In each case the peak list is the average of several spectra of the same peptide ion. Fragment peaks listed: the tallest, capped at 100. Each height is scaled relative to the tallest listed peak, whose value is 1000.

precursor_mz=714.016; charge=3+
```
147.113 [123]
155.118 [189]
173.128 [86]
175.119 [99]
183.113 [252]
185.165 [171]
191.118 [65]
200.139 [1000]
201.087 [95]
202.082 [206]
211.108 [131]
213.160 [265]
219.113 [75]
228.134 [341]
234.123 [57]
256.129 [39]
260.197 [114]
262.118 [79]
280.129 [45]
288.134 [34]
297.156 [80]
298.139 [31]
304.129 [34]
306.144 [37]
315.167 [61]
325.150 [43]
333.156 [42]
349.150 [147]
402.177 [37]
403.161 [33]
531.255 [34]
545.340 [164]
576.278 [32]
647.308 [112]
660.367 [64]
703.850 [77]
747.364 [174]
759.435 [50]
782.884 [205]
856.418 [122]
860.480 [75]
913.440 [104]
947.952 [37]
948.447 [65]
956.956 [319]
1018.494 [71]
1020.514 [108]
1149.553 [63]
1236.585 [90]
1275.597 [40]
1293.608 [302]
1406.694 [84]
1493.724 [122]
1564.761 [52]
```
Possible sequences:
* NLSNFASLGSEC(+57.02)TVDRELK, 0.99
Modified residues: carbamidomethylation on C12 | Intensity explained: 77% | Protein: Glyoxalase ElbB (elbB, P0ABU5) | Organism: Escherichia coli
Annotated peaks:
| m/z | ion |
|---|---|
| 200.14 | a2 |
| 228.13 | b2 |
| 956.96 | y17++ |
| 1293.61 | y11 |
| 202.08 | internal SN |
| 782.88 | y14++ |
| 747.36 | y13++ |
| 545.34 | y4 |
| 349.15 | internal SNF |
| 211.11 | b2-NH3 |
| 147.11 | y1 |
| 856.42 | y15++ |
| 1493.72 | y13 |
| 260.20 | y2 |
| 647.31 | b6 |
| 1020.51 | y8 |
| 913.44 | y16++ |
| 1236.59 | y10 |
| 1406.69 | y12 |
| 297.16 | b3-H2O |
| 262.12 | internal NF |
| 703.85 | y12++ |
| 219.11 | internal FA |
| 860.48 | y7 |
| 948.45 | y17-NH3++ |
| 191.12 | internal FA-CO |
| 660.37 | y5 |
| 1149.55 | y9 |
| 315.17 | b3 |
| 234.12 | internal NF-CO |
| 1564.76 | y14 |
| 759.44 | y6 |
| 333.16 | internal NFA |
| 1275.60 | y11-H2O |
| 947.95 | y17-H2O++ |
| 306.14 | internal FAS |
| 288.13 | internal FAS-H2O |
| 576.28 | b5 |
| 298.14 | b3-NH3 |

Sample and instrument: The biological material was derived from Escherichia coli. The technique used to fragment the peptides was HCD.